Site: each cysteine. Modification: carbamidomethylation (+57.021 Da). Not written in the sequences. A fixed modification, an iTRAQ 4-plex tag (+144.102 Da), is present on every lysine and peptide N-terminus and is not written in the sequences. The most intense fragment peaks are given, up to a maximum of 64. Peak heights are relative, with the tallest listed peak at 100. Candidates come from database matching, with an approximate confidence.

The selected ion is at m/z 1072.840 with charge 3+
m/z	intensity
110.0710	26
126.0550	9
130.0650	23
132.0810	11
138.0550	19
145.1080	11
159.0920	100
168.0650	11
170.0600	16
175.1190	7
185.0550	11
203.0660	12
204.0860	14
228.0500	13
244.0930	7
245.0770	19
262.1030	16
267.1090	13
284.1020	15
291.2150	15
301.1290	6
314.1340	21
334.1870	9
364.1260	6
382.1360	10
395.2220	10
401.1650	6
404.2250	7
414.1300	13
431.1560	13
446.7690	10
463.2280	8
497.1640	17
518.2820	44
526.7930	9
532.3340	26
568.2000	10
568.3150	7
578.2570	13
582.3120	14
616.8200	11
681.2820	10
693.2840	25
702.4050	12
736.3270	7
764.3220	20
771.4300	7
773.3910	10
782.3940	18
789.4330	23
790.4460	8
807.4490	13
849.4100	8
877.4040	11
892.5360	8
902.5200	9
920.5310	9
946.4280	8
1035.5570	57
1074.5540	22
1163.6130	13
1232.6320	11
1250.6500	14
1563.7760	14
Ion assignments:
- 262.1030: y2 +NE
- 532.3340: b2 +KD
- 807.4490: b5 +STS
- 404.2250: b5^2
- 920.5310: b6 +L
- 1035.5570: b7 +D
- 518.2820: b7^2
- 1163.6130: b8 +Q
- 582.3120: b8^2
- 1250.6500: b9 +S
- 1563.7760: b12 +PTD
- 782.3940: b12^2
- 244.0930: y2-H2O
- 245.0770: y2-NH3
- 431.1560: y3-NH3
- 702.4050: b4-H2O
- 789.4330: b5-H2O
- 395.2220: b5-H2O^2
- 902.5200: b6-H2O
- 1232.6320: b9-H2O
- 616.8200: b9-H2O^2
- 773.3910: b12-H2O^2
- 892.5360: a6
- 185.0550: internal DS-H2O
- 203.0660: internal DS
- 267.1090: internal HE
- 301.1290: internal WN
- 314.1340: internal PTD
- 334.1870: internal PVH
- 364.1260: internal HED-H2O
- 382.1360: internal HED
- 401.1650: internal SPTD
- 463.2280: internal PVHE
- 497.1640: internal HEDD
- 578.2570: internal PVHED
- 693.2840: internal PVHEDD
- 110.0710: immonium H
- 159.0920: immonium W
- 145.1080: intact tag
Assignment: KDSTSLDQSPTDIPVHEDDALSEWNE (highly likely, 90%)
Modifications: only the fixed ones
Chemical formula: C131[13C]6H210N34[15N]2O53
Monoisotopic mass: 3215.4986 Da
Explained intensity: 69%
Bond coverage: 8 of 25
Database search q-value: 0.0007
Protein: Sperm acrosome membrane-associated protein 1 (Spaca1, Q9DA48)
Position in protein: 280-305
Precursor neutral mass: 3215.498 Da

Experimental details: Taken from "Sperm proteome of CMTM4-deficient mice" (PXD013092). Organism of origin: Mus musculus. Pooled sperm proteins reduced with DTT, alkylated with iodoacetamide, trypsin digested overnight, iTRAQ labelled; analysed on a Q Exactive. Sample details: material: sperm; itraq mix: Cmtm4 knockout and wild type. The proteins had been digested by trypsin. Acquisition was done on Q Exactive.